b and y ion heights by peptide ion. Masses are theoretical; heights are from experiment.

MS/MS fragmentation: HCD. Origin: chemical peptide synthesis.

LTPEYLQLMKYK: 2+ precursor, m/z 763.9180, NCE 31
mz:147.113 int:0.07 "y1"
mz:215.139 int:0.09 "b2"
mz:310.176 int:0.10 "y2"
mz:438.271 int:0.06 "y3"
mz:543.804 int:0.03 "y8^2+"
mz:569.312 int:0.07 "y4"
mz:608.326 int:0.05 "y9^2+"
mz:656.852 int:1.00 "y10^2+"
mz:682.396 int:0.08 "y5"
mz:707.376 int:0.08 "y11^2+"
mz:810.454 int:0.10 "y6"
mz:923.538 int:0.12 "y7"
mz:1086.602 int:0.21 "y8"
mz:1215.644 int:0.08 "y9"
mz:1312.697 int:0.22 "y10"

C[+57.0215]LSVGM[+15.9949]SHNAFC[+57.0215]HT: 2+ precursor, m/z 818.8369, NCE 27
mz:257.124 int:0.68 "y2"
mz:274.122 int:0.79 "b2"
mz:361.154 int:0.77 "b3"
mz:417.155 int:0.46 "y3"
mz:564.224 int:0.13 "y4"
mz:589.229 int:0.14 "y10^2+"
mz:635.261 int:0.15 "y5"
mz:638.763 int:0.25 "y11^2+"
mz:664.279 int:0.13 "b6"
mz:682.280 int:0.84 "y12^2+"
mz:749.304 int:0.18 "y6"
mz:759.308 int:0.74 "b13^2+"
mz:886.362 int:0.16 "y7"
mz:973.394 int:0.41 "y8"
mz:1120.430 int:0.17 "y9"
mz:1177.451 int:1.00 "y10"
mz:1220.519 int:0.24 "b11"
mz:1276.520 int:0.40 "y11"
mz:1363.552 int:0.54 "y12"
mz:1380.549 int:0.21 "b12"

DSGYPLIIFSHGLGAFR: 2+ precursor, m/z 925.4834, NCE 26
mz:175.119 int:0.04 "y1"
mz:203.066 int:0.02 "b2"
mz:260.088 int:0.15 "b3"
mz:322.187 int:0.02 "y2"
mz:393.224 int:0.01 "y3"
mz:423.151 int:0.11 "b4"
mz:450.246 int:0.05 "y4"
mz:496.259 int:0.01 "y9^2+"
mz:520.204 int:0.05 "b5"
mz:552.801 int:0.02 "y10^2+"
mz:563.330 int:0.02 "y5"
mz:609.343 int:0.05 "y11^2+"
mz:620.352 int:0.13 "y6"
mz:633.288 int:0.12 "b6"
mz:644.322 int:0.01 "b12^2+"
mz:665.885 int:0.01 "y12^2+"
mz:714.411 int:1.00 "y13^2+"
mz:729.375 int:0.01 "b14^2+"
mz:746.372 int:0.14 "b7"
mz:757.410 int:0.11 "y7"
mz:795.943 int:0.05 "y14^2+"
mz:824.454 int:0.04 "y15^2+"
mz:844.442 int:0.18 "y8"
mz:859.456 int:0.06 "b8"
mz:867.970 int:0.08 "y16^2+"
mz:991.511 int:0.36 "y9"
mz:1006.524 int:0.02 "b9"
mz:1093.556 int:0.01 "b10"
mz:1104.595 int:0.40 "y10"
mz:1217.679 int:0.12 "y11"
mz:1230.615 int:0.02 "b11"
mz:1287.637 int:0.01 "b12"
mz:1330.763 int:0.05 "y12"
mz:1400.721 int:0.01 "b13"
mz:1427.816 int:0.31 "y13"
mz:1457.742 int:0.01 "b14"
mz:1528.779 int:0.01 "b15"
mz:1647.901 int:0.01 "y15"
mz:1675.848 int:0.01 "b16"

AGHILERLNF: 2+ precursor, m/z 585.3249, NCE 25
mz:129.066 int:0.01 "b2"
mz:166.086 int:0.06 "y1"
mz:266.125 int:0.79 "b3"
mz:280.129 int:0.07 "y2"
mz:379.209 int:0.44 "b4"
mz:389.222 int:0.04 "b7^2+"
mz:393.213 int:0.02 "y3"
mz:445.764 int:0.07 "b8^2+"
mz:492.293 int:0.16 "b5"
mz:502.785 int:0.49 "b9^2+"
mz:521.296 int:1.00 "y8^2+"
mz:549.314 int:0.11 "y4"
mz:549.806 int:0.18 "y9^2+"
mz:621.336 int:0.06 "b6"
mz:678.357 int:0.26 "y5"
mz:777.437 int:0.04 "b7"
mz:791.441 int:0.75 "y6"
mz:890.521 int:0.07 "b8"
mz:904.525 int:0.45 "y7"
mz:1004.564 int:0.02 "b9"

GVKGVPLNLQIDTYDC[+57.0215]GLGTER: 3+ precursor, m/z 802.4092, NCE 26
mz:157.097 int:0.07 "b2"
mz:175.119 int:0.15 "y1"
mz:285.192 int:0.12 "b3"
mz:304.162 int:0.11 "y2"
mz:342.214 int:0.05 "b4"
mz:383.235 int:0.16 "b8^2+"
mz:396.687 int:0.06 "y7^2+"
mz:405.209 int:0.08 "y3"
mz:439.777 int:0.29 "b9^2+"
mz:441.282 int:0.78 "b5"
mz:462.231 int:0.66 "y4"
mz:503.806 int:0.16 "b10^2+"
mz:535.732 int:0.08 "y9^2+"
mz:538.335 int:0.05 "b6"
mz:560.348 int:0.08 "b11^2+"
mz:575.315 int:0.11 "y5"
mz:586.256 int:0.09 "y10^2+"
mz:632.336 int:0.50 "y6"
mz:651.419 int:0.17 "b7"
mz:668.385 int:0.13 "b13^2+"
mz:700.312 int:0.09 "y12^2+"
mz:749.917 int:0.05 "b14^2+"
mz:764.341 int:0.06 "y13^2+"
mz:765.462 int:0.60 "b8"
mz:792.367 int:0.67 "y7"
mz:878.546 int:0.23 "b9"
mz:907.394 int:1.00 "y8"
mz:982.973 int:0.18 "y17^2+"
mz:1006.604 int:0.42 "b10"
mz:1070.457 int:0.49 "y9"
mz:1119.688 int:0.08 "b11"
mz:1171.505 int:0.42 "y10"
mz:1234.715 int:0.12 "b12"
mz:1286.532 int:1.00 "y11"
mz:1335.763 int:0.06 "b13"
mz:1399.616 int:0.45 "y12"
mz:1527.674 int:0.11 "y13"

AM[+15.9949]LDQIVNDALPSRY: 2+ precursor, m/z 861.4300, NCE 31
mz:219.080 int:0.34 "b2"
mz:332.164 int:0.09 "b3"
mz:338.182 int:0.02 "y2"
mz:425.214 int:0.03 "y3"
mz:447.191 int:0.11 "b4"
mz:522.267 int:1.00 "y4"
mz:575.249 int:0.11 "b5"
mz:635.351 int:0.12 "y5"
mz:638.338 int:0.01 "y11^2+"
mz:688.333 int:0.09 "b6"
mz:706.388 int:0.16 "y6"
mz:787.402 int:0.03 "b7"
mz:821.415 int:0.07 "y7"
mz:901.445 int:0.01 "b8"
mz:935.458 int:0.22 "y8"
mz:1016.472 int:0.01 "b9"
mz:1034.526 int:0.32 "y9"
mz:1087.509 int:0.02 "b10"
mz:1147.611 int:0.13 "y10"
mz:1200.593 int:0.01 "b11"
mz:1275.669 int:0.08 "y11"
mz:1390.696 int:0.08 "y12"
mz:1503.780 int:0.06 "y13"

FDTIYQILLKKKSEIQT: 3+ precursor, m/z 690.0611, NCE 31
mz:120.066 int:0.15 "y1"
mz:248.124 int:0.16 "y2"
mz:263.103 int:1.00 "b2"
mz:361.208 int:0.04 "y3"
mz:364.150 int:0.45 "b3"
mz:477.234 int:0.03 "b4"
mz:481.287 int:0.02 "y8^2+"
mz:537.830 int:0.03 "y9^2+"
mz:577.283 int:0.02 "y5"
mz:594.372 int:0.03 "y10^2+"
mz:650.914 int:0.05 "y11^2+"
mz:705.378 int:0.07 "y6"
mz:714.943 int:0.14 "y12^2+"
mz:746.450 int:0.02 "b12^2+"
mz:768.356 int:0.01 "b6"
mz:796.475 int:0.84 "y13^2+"
mz:833.473 int:0.10 "y7"
mz:853.017 int:0.30 "y14^2+"
mz:903.540 int:0.70 "y15^2+"
mz:911.030 int:0.04 "b15^2+"
mz:961.054 int:0.35 "y16^2+"
mz:961.568 int:0.44 "y8"
mz:975.059 int:0.03 "b16^2+"
mz:1074.652 int:0.06 "y9"
mz:1187.736 int:0.07 "y10"
mz:1300.820 int:0.03 "y11"
mz:1428.878 int:0.01 "y12"